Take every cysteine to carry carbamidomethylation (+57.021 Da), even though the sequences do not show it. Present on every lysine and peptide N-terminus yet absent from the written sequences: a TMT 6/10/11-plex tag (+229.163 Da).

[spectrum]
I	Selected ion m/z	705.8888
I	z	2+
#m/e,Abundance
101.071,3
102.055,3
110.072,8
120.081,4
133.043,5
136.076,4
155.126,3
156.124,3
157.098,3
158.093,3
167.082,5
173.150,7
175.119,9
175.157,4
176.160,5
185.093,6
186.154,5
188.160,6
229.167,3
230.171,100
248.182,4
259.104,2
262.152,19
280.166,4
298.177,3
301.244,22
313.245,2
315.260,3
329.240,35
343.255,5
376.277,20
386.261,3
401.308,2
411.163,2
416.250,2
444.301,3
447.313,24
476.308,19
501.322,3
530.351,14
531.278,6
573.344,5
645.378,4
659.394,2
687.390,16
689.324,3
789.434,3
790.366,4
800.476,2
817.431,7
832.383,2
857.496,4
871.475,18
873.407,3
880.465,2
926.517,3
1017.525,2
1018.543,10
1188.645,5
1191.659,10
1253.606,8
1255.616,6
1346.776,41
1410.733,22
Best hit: VFPEDM(ox)AK
Probability: 0.99
Lower-ranked matches: none
Formula: C58[13C]8H105N11[15N]2O18S
Theoretical neutral mass: 1409.7630 Da
Precursor mass error: +0.0 ppm
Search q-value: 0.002
Order not shown by the fragments: P3-D5
Identified fragments: {"cleaved tag": 230.17, "b1": 329.24, "y2": 447.31, "a1": 301.24, "y1": 376.28, "b2": 476.31, "y6-64": 871.48, "y3-64": 530.35, "y7-64": 1018.54, "b5": 817.43, "y4-64": 645.38, "F immonium": 120.08, "a5": 789.43, "E immonium": 102.06}

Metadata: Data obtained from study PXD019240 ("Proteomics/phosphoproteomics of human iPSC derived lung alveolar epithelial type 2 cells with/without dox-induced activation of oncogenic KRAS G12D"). Material from Homo sapiens was analysed. The sample: strain: iPSC line with NKX2-1 GFP and SFTPC tdTomato reporters; material: iPSC-derived alveolar epithelial type 2 cells; genotype: doxycycline-inducible KRAS G12D in AAVS1; extract: whole proteome; tmt mix: doxycycline vs vehicle. Peptides were produced with trypsin as the protease. Acquisition was done on Q Exactive HF-X. Where isotope peaks gave a fragment's charge, it was converted to its singly charged m/z.